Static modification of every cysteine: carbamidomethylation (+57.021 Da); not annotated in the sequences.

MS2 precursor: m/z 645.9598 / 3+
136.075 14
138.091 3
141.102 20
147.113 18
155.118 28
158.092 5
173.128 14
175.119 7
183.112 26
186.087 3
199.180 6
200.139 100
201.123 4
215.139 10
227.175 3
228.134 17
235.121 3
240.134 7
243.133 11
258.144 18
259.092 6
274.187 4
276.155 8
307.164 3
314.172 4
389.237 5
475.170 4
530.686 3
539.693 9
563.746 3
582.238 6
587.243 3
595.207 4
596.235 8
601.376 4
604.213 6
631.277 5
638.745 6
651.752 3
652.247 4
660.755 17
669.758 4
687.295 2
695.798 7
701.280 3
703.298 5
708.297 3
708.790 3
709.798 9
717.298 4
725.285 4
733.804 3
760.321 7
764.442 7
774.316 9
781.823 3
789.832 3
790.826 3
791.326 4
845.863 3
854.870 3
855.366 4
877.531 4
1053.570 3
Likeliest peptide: NILEAAFNTNYEEIEK, carrying a calcium ion in place of two protons (+37.947 Da) at an undetermined site
Confidence in the match: 40%
Runners-up: another sequence or form, 60%
Measured neutral mass: 1934.858 Da
What each peak is: 136.075 [imm. Y], 147.113 [y1], 200.139 [a2], 228.134 [b2], 258.144 [y2-H2O], 276.155 [y2], 314.172 [LEA internal], 389.237 [y3], 733.804 [y12(2+)], 845.863 [y14-H2O(2+)], 854.870 [y14(2+)], 855.366 [y14(2+) iso1]

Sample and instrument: Digest: trypsin. Ion dissociation was performed by HCD.